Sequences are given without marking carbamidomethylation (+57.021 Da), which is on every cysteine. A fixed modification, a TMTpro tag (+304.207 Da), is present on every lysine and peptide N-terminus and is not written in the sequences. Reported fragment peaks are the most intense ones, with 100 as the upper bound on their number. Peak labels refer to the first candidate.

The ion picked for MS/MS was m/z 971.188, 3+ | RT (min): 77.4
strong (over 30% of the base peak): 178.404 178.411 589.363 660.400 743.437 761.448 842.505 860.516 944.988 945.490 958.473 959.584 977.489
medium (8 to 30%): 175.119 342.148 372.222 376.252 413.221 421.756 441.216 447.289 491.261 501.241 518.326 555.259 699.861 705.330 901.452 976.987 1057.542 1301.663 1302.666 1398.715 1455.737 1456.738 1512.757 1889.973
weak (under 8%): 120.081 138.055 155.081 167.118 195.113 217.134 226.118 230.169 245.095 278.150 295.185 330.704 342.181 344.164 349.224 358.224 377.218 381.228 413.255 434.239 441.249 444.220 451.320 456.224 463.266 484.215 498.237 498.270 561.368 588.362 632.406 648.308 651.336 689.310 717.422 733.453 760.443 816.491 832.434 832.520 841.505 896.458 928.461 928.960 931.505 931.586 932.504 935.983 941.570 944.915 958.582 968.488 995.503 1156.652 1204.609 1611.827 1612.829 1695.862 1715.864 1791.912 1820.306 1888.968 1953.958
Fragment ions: 175.119 (y1) | 444.220 (y4) | 501.241 (y5) | 648.308 (y6) | 705.330 (y7) | 901.452 (y9) | 958.473 (y10) | 1057.542 (y11) | 1204.609 (y12) | 1301.663 (y13) | 651.336 (y13++) | 1398.715 (y14) | 699.861 (y14++) | 1455.737 (y15) | 1512.757 (y16) | 1611.827 (y17) | 928.461 (y19++) | 976.987 (y20++) | 376.252 (b1) | 447.289 (b2) | 518.326 (b3) | 589.363 (b4) | 660.400 (b5) | 761.448 (b6) | 860.516 (b7) | 959.584 (b8) | 484.215 (y5-NH3) | 344.164 (y7-H2O++) | 1791.912 (y19-CH4SO) | 896.458 (y19-CH4SO++) | 1888.968 (y20-CH4SO) | 944.988 (y20-CH4SO++) | 743.437 (b6-H2O) | 842.505 (b7-H2O) | 941.570 (b8-H2O) | 561.368 (a4) | 632.406 (a5) | 733.453 (a6) | 832.520 (a7) | 931.586 (a8) | 155.081 (internal GP) | 167.118 (internal PP-CO) | 195.113 (internal PP) | 245.095 (internal PM[+15.9949]) | 342.148 (internal PPM[+15.9949]) | 342.181 (internal PPF) | 441.216 (internal VPPM[+15.9949]) | 441.249 (internal PPFV) | 498.237 (internal PPM[+15.9949]VG) | 498.270 (internal PPFVG) | 555.259 (internal PPM[+15.9949]VGG) | 120.081 (immonium F) | 928.960 (y19++ isotope) | 945.490 (y20-CH4SO++ isotope) | 977.489 (y20++ isotope) | 1302.666 (y13 isotope) | 1456.738 (y15 isotope) | 1612.829 (y17 isotope) | 1889.973 (y20-CH4SO isotope)
Assignment: AAAAATVVPPM[+15.9949]VGGPPFVGPVGFGPGDR [99%]
Intensity explained: 74% | Bond coverage: 23 of 27 | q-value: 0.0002 | Source protein: RNA-binding protein 42 (RBM42, Q9BTD8) | Measured neutral mass: 2910.542 Da | Stretches of unproven order: P10-M11, P20-V21, P25-D27

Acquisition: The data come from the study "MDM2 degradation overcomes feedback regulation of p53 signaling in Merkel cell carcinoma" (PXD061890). The biological material was derived from Homo sapiens. enzyme=trypsin. Note that the data were acquired on Orbitrap Fusion Lumos with HCD fragmentation.